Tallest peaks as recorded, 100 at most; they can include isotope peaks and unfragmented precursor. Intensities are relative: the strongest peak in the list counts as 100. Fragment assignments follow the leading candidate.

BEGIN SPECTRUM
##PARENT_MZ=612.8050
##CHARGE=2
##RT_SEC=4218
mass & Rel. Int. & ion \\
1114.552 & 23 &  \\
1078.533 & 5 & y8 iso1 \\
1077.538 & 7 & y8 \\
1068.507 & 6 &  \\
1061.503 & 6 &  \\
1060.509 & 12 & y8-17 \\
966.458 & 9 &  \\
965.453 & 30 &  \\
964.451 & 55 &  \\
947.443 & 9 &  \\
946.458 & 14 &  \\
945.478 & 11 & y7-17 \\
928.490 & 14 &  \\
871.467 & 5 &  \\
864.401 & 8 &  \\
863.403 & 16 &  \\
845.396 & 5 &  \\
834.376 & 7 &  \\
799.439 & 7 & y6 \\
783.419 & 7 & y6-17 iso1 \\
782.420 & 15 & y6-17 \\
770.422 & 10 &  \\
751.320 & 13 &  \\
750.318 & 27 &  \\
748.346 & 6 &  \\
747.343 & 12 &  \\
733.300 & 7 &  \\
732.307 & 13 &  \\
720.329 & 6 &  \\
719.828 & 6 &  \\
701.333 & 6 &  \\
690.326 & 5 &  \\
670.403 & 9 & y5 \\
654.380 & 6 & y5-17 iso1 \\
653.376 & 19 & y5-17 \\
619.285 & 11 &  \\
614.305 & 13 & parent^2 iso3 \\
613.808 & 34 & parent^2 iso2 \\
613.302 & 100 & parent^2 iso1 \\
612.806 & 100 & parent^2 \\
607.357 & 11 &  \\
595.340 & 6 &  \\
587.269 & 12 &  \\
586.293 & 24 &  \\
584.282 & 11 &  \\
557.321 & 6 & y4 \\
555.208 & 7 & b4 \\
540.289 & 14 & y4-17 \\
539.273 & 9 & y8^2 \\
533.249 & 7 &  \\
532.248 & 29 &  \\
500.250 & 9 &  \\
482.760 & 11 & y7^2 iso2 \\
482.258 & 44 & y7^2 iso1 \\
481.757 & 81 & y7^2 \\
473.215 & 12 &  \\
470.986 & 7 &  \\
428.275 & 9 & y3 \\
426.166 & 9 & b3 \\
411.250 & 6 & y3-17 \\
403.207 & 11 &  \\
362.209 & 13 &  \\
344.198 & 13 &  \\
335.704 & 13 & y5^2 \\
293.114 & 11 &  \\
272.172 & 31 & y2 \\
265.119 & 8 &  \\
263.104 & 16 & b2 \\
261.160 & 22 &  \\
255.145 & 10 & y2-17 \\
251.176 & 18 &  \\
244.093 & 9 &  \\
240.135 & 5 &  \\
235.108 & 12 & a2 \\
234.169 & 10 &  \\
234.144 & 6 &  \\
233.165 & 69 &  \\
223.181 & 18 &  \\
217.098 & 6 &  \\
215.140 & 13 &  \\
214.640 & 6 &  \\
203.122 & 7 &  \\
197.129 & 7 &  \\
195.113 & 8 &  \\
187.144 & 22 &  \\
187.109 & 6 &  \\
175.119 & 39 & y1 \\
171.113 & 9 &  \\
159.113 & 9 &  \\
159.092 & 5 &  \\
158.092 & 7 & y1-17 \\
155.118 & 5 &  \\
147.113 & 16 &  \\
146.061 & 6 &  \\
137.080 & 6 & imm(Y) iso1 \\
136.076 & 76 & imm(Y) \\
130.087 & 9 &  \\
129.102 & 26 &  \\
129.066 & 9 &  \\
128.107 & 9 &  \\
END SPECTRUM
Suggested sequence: FDYEIERPR
Match confidence: 99%
Mods: none | Formula: C55H81N15O17 | Cleavages seen: 8 of 8 | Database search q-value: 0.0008 | From protein: Heat shock protein hsp 19.9 (Hsp19.9, Q5R1P7) | Location: 8-16 | Peptide ends: one end was not made by the enzyme

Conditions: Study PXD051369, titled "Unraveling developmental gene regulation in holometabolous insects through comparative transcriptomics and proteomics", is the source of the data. Sample source (organism): Bombyx mori. Experimental condition: material: whole animal; time: egg, freshly laid (white); stage: egg. Proteins were cut into peptides with trypsin. Run on Orbitrap Exploris 480, fragmented with HCD.